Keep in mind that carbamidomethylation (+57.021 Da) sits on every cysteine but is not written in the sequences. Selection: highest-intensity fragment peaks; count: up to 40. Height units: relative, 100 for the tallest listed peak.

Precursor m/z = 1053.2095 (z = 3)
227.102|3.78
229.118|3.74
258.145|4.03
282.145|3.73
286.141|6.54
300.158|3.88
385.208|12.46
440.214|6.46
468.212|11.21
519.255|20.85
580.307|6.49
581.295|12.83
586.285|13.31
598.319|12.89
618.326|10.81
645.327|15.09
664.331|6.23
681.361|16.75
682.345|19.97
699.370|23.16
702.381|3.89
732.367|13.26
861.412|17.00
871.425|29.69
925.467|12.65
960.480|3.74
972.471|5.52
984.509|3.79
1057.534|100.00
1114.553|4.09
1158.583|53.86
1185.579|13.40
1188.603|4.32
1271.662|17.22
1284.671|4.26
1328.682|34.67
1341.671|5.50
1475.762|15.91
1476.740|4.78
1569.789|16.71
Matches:
- EGLANLTPEPYVGLDLFGITPVENVGWEK, probability 99%
PTMs: none
Calculated mass: 3156.6019 Da
Mass error: +1.5 ppm
Matched intensity: 89%
Backbone bonds with an ion: 18 of 28
Annotation: 1057.53 y9; 1158.58 y10; 1328.68 y12; 699.37 b7; 519.26 y4; 682.35 b7-NH3; 1271.66 y11; 861.41 y7; 681.36 b7-H2O; 1569.79 b15; 1475.76 y13; 645.33 internal PYVGLD; 1185.58 b11; 586.29 internal PEPYV; 732.37 y6; 598.32 b6; 581.30 b6-NH3; 925.47 b9; 385.21 internal VGLD; 468.21 b5-NH3; 618.33 y5; 286.14 internal GLD; 580.31 b6-H2O; 440.21 internal PVEN; 1341.67 b13; 1284.67 b12; 258.15 y2-H2O; 300.16 b3; 227.10 internal PE; 229.12 internal LD; 960.48 y8; 282.15 b3-H2O

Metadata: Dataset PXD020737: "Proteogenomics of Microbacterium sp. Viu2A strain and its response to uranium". Taxonomy: Microbacterium sp. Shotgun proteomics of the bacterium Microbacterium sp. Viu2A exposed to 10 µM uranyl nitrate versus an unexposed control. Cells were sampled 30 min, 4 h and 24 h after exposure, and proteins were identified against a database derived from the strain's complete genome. The sample: strain: Viu2A. Proteolytic enzyme: trypsin. Note that the instrument was Q Exactive HF.